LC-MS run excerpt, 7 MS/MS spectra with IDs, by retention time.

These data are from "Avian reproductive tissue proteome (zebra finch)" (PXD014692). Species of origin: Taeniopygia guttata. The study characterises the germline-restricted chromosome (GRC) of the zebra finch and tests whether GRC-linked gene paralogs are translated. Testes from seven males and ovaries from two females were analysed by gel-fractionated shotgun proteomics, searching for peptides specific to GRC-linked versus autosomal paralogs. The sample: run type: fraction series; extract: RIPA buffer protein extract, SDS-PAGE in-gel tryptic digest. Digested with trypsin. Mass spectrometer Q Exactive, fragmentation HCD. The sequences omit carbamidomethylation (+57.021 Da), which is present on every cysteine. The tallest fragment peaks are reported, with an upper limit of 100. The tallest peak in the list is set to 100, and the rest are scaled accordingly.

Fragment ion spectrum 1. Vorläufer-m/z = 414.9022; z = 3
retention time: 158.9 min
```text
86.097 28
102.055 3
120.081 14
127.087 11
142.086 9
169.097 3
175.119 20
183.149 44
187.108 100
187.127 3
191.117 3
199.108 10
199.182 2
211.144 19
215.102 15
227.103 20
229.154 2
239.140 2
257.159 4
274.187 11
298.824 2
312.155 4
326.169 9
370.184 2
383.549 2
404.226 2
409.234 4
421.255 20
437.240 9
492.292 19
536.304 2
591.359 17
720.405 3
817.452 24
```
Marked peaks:
  86.10 imm L/I
  102.06 imm E
  120.08 imm F
  175.12 y1
  183.15 int PL-CO
  187.11 a2
  199.11 int PE-CO
  211.14 int PL
  215.10 b2
  227.10 int PE
  257.16 y2-NH3
  274.19 y2
  312.16 b3
  326.17 int PEV
  404.23 y3-NH3
  409.23 y7^2
  421.26 y3
  437.24 int PLPE
  492.29 y4
  536.30 int PLPEV
  591.36 y5
  720.41 y6
  817.45 y7
Peptide: DVPLPEVAFVR picked at isotope +1
Conf.: 0.99

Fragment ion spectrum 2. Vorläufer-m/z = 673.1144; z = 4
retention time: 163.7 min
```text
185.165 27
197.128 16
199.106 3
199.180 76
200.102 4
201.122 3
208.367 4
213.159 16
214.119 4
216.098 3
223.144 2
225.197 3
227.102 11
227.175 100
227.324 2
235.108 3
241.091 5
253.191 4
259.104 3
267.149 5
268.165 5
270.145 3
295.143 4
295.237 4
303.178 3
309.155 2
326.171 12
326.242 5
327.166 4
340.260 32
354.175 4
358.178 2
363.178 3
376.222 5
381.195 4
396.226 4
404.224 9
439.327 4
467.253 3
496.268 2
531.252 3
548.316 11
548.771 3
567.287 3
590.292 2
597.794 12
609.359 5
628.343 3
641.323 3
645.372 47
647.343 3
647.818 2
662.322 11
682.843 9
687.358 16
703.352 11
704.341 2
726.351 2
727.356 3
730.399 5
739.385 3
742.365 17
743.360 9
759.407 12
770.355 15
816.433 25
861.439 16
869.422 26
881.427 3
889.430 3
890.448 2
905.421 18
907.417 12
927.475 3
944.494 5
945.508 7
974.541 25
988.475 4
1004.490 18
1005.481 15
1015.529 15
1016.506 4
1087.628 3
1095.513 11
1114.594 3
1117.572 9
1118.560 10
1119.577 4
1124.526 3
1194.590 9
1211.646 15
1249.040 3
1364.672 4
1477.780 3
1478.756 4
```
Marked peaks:
  268.17 int PVA
  309.16 int NPP
  326.17 int EVP
  381.20 b3
  548.32 y4
  567.29 int PVAQGN
  597.79 b10^2
  609.36 int PEVVAL
  628.34 y5-NH3
  641.32 b5
  645.37 y5
  647.34 b11^2
  682.84 b12^2
  730.40 b13-H2O^2
  739.39 b13^2
  759.41 y6
  770.36 b6
  816.43 y7
  869.42 b7
  927.48 y8-NH3
  944.49 y8
  1015.53 y9
  1095.51 b9
  1114.59 y10
  1119.58 b21^2
  1194.59 b10
  1211.65 y11
  1364.67 b12
  1477.78 b13
Peptide: SRHPYEVPEVVALPVAQGNPPYLR picked at isotope +1
Conf.: 0.99

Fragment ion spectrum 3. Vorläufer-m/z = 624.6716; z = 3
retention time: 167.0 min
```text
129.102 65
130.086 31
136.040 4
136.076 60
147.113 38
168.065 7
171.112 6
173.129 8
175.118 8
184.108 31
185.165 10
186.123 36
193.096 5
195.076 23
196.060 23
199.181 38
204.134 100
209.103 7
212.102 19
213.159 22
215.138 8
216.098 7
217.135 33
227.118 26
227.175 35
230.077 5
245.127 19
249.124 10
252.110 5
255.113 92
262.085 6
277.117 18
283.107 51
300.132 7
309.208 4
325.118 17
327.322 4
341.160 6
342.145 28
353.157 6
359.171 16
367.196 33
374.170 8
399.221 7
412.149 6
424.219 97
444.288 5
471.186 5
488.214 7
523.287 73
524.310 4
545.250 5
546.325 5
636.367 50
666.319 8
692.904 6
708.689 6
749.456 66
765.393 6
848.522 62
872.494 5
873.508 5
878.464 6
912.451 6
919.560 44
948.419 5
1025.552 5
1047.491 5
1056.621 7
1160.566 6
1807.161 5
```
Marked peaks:
  129.10 y1-H2O
  130.09 y1-NH3
  136.08 imm Y
  147.11 y1
  171.11 int AV
  184.11 a2
  185.17 int VL-CO
  186.12 y2-H2O
  195.08 b2-NH3
  199.18 int LL-CO
  204.13 y2
  209.10 int HA
  212.10 b2
  213.16 int VL
  215.14 int LT
  216.10 int TN
  217.14 int PF-CO
  227.18 int LL
  245.13 int PF
  249.12 int FE-CO
  252.11 int NH
  277.12 int FE
  341.16 b3-H2O
  342.15 b3-NH3
  353.16 int TNH
  359.17 b3
  367.20 y3
  374.17 int PFE
  424.22 y4
  471.19 b4-NH3
  488.21 b4
  523.29 y5
  636.37 y6
  692.90 y13^2
  749.46 y7
  848.52 y8
  919.56 y9
  1056.62 y10
Peptide: NPFELTNHAVLLVGYGK
Conf.: 0.99

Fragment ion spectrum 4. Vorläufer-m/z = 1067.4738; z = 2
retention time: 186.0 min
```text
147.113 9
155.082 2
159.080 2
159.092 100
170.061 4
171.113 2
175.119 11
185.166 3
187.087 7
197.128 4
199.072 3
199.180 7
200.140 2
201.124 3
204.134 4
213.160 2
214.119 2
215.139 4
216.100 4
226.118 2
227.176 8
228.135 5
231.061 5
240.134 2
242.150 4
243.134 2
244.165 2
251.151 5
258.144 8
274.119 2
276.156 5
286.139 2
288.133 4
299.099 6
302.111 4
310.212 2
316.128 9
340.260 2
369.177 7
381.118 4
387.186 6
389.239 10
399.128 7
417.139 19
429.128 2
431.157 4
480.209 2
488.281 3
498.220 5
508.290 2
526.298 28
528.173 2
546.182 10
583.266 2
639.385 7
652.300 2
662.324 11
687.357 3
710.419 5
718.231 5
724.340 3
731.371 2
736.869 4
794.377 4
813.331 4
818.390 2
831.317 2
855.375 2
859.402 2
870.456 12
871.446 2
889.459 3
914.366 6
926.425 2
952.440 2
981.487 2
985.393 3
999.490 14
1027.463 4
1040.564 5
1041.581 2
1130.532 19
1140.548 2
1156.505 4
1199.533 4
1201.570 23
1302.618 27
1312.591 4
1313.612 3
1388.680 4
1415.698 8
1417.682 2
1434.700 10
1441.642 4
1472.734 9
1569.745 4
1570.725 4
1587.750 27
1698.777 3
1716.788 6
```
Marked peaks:
  147.11 y1
  159.09 imm W
  171.11 int GL
  197.13 int LT-H2O
  215.14 int LT
  231.06 b2
  243.13 int LE
  251.15 int LH
  258.14 y2-H2O
  276.16 y2
  286.14 int N[+0.9840]GL
  288.13 int WE-CO
  316.13 int WE
  387.19 int N[+0.9840]GLT
  389.24 y3
  399.13 b3-H2O
  417.14 b3
  431.16 int DWE
  508.29 y4-H2O
  526.30 y4
  528.17 b4-H2O
  546.18 b4
  639.39 y5
  710.42 y6
  718.23 b6
  736.87 y13^2
  794.38 y14^2
  831.32 b7
  870.46 y7
  981.49 y8-H2O
  985.39 b9-H2O
  999.49 y8
  1130.53 y9
  1201.57 y10
  1302.62 y11
  1415.70 y12
  1472.73 y13
  1569.75 y14-H2O
  1570.73 y14-NH3
  1587.75 y14
  1698.78 y15-H2O
  1716.79 y15
Peptide: DDWEN[+0.9840]GLTAMECALHLEK picked at isotope +1
Conf.: 0.90

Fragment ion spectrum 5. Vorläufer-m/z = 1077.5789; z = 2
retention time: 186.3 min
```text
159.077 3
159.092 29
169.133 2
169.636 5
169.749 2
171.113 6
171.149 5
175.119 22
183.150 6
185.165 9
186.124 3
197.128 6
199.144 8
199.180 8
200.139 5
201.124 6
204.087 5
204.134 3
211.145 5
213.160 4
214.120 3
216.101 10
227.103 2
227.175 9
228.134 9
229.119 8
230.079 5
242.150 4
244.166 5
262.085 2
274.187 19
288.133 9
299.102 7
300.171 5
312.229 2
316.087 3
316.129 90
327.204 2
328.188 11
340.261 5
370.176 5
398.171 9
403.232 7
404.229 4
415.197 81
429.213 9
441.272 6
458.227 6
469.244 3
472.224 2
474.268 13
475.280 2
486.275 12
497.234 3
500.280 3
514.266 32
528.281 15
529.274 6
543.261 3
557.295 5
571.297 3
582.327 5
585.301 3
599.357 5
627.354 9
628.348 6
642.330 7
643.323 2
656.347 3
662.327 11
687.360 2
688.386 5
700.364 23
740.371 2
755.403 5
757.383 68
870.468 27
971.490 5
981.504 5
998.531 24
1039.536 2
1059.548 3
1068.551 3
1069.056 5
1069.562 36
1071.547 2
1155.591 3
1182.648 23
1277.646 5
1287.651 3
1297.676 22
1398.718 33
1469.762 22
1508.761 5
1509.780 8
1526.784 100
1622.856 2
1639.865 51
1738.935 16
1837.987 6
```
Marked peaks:
  159.09 imm W
  171.11 int IG
  171.15 int VV-CO
  175.12 y1
  185.17 int VI-CO
  199.14 int VV
  201.12 int EV-CO
  213.16 int VI
  227.10 int PE
  229.12 int EV
  242.15 int QL
  274.19 y2
  288.13 a2
  312.23 int VVI
  316.13 b2
  328.19 int EVV
  403.23 y3
  415.20 b3
  441.27 int EVVI
  474.27 y4
  486.28 a4
  514.27 b4
  585.30 y5-H2O
  599.36 a5
  627.35 b5
  700.36 y6
  755.40 b7
  757.38 y7
  870.47 y8
  971.49 b9
  981.50 y9-NH3
  998.53 y9
  1068.55 p-NH3^2
  1069.06 p-NH3^2 isotope
  1069.56 y10
  1182.65 y11
  1297.68 y12
  1398.72 y13
  1469.76 y14
  1508.76 y15-H2O
  1526.78 y15
  1639.87 y16
  1738.94 y17
  1837.99 y18
Peptide: WEVVIGATDLAQLGPEAEVR picked at isotope +1
Conf.: 0.90

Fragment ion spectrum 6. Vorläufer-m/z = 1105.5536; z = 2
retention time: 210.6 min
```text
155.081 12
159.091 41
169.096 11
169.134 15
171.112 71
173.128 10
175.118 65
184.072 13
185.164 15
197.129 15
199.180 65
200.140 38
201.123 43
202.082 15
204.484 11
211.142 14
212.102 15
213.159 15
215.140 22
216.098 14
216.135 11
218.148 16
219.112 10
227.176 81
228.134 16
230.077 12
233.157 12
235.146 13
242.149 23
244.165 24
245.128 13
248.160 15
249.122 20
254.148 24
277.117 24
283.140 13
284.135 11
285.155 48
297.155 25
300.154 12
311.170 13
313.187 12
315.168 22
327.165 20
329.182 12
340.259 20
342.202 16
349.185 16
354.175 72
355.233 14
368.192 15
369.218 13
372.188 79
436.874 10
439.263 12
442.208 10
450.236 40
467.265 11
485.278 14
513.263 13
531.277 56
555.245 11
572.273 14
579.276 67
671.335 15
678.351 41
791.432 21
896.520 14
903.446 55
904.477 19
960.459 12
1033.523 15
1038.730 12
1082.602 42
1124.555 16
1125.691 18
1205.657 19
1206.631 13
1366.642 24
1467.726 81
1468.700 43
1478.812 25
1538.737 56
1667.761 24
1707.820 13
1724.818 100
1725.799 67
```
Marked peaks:
  171.11 b2
  200.14 y2-H2O
  201.12 y2-NH3
  218.15 y2
  285.16 b3
  297.16 int NSL-H2O
  300.15 int LGE
  315.17 int NSL
  342.20 int LVE
  349.19 y3
  354.18 b4-H2O
  372.19 b4
  450.24 y4
  467.27 b5-H2O
  485.28 b5
  579.28 y5
  671.34 b7
  678.35 y6
  791.43 y7
  1205.66 y11
Peptide: AVNSLGEATCTAELLVETMAK picked at isotope +2
Conf.: 0.99

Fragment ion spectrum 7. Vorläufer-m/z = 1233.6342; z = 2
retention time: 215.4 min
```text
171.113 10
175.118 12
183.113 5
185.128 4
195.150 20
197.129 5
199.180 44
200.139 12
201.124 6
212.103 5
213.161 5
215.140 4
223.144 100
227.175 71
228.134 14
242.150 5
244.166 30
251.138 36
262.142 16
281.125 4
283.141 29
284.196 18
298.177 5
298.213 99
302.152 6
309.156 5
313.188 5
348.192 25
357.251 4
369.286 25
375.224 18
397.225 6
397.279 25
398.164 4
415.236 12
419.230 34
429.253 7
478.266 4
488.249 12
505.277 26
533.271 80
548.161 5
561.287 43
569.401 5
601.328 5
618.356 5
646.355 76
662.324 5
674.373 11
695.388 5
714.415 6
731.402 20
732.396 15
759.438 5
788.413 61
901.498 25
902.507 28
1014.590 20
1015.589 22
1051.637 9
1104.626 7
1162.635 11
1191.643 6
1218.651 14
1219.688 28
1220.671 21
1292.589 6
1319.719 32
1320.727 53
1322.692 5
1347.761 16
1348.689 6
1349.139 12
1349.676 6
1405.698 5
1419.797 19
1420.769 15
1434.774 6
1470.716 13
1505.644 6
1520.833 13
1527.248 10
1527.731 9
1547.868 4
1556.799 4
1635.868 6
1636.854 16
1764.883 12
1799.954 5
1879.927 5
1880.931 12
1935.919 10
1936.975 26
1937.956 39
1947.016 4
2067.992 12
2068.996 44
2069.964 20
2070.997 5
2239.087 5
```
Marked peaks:
  199.18 a2
  227.18 b2
  228.13 int LGG
  262.14 y2
  284.20 int IAV
  298.21 b3
  302.15 int AVM
  369.29 a4
  375.22 y3
  397.28 b4
  415.24 int IAVM
  419.23 int TGFL
  561.29 y5
  601.33 y12-NH3^2
  674.37 y6
  788.41 y8
  901.50 y9
  902.51 y9 isotope
  1014.59 y10
  1015.59 y10 isotope
  1319.72 y13
  1320.73 y13 isotope
Peptide: LIAVMGDEDTVTGFLLGGIGELDK picked at isotope +3
Conf.: 0.98